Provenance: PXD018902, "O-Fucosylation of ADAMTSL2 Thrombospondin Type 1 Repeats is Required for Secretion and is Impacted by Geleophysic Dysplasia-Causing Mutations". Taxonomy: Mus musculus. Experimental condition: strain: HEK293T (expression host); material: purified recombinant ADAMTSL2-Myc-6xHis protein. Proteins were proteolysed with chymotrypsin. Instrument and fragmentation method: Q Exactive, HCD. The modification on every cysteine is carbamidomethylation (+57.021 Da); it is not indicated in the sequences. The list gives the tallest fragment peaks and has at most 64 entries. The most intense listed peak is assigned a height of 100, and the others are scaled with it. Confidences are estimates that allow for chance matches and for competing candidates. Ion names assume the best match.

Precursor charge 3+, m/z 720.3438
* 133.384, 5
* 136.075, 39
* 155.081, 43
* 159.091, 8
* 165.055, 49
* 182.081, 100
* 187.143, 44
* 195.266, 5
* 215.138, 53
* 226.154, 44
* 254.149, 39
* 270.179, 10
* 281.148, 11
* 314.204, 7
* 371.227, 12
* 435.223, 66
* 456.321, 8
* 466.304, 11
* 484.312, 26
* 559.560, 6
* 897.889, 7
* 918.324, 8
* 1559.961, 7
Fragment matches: 182.08 [y(1)+], 281.15 [y(2)+], 435.22 [y(4)+], 215.14 [b(2)+], 314.20 [b(3)+], 371.23 [b(4)+], 484.31 [b(5)+], 466.30 [b(5)-H2O+], 187.14 [a(2)+], 155.08 [PG internal], 254.15 [PGV internal], 270.18 [LVG internal], 136.08 [Y immonium], 159.09 [W immonium]
First choice: TLVGIVSWGSSTCSTSTPGVY, probable
Bond coverage: 7 of 20 | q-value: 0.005 | Protein: Chymotrypsinogen A (P00766) | Location: 208-228 | Taxon: Bos taurus | Order not fixed by the main ion series: T1-L2, V6-T17, P18-G19